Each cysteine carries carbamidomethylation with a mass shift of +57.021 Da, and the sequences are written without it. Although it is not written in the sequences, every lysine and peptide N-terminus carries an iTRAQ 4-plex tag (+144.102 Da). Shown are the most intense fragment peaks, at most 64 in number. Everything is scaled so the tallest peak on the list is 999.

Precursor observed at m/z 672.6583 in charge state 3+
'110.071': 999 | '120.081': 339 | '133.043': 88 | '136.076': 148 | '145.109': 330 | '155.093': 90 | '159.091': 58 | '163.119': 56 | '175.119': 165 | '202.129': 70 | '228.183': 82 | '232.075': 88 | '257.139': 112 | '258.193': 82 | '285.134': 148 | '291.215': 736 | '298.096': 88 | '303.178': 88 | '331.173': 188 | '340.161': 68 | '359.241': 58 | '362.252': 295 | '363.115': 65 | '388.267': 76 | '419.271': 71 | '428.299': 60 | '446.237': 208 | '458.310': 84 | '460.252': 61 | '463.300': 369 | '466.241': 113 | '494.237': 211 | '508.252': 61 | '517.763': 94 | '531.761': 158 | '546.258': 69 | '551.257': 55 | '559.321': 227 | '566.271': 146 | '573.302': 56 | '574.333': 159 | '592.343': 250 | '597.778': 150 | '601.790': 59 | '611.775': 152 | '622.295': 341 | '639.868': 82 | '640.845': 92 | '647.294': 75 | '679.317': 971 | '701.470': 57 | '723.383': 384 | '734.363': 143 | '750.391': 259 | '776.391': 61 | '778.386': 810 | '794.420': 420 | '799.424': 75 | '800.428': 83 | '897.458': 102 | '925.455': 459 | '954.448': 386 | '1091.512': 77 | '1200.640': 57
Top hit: GEYQGVFHCAMETAK
Match confidence: 99%
Could also be: none close
Theoretical neutral mass: 2014.9485 Da
Mass error: +2.3 ppm
Backbone bonds with an ion: 14 of 14
Taxon: Mus musculus
Neutral mass: 2014.953 Da
Order not fixed by the main ion series: none
Identified fragments: Imm-H at 110.071; Imm-F at 120.081; Imm-C(cam) at 133.043; Imm-Y at 136.076; intact tag at 145.109; b_1 at 202.129; internal CA at 232.075; internal FH-CO at 257.139; internal FH at 285.134; y_1 at 291.215; internal HC at 298.096; a_2 at 303.178; b_2 at 331.173; y_2 at 362.252; internal CAM at 363.115; y_3 at 463.300; a_3 at 466.241; b_3 at 494.237; b_8^2 at 531.761; y_8^2 at 546.258; y_4-H2O at 574.333; y_4 at 592.343; b_9^2 at 611.775; b_4 at 622.295; b_10^2 at 647.294; b_5 at 679.317; y_5 at 723.383; a_6 at 750.391; b_6 at 778.386; y_6 at 794.420; a_7 at 897.458; b_7 at 925.455; y_7 at 954.448; y_8 at 1091.512

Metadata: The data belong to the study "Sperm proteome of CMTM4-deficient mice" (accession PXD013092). Sample species: Mus musculus. Conditions of this sample: material: sperm; itraq mix: Cmtm4 knockout and wild type. Digestion protease: trypsin. Mass spectrometer: Q Exactive.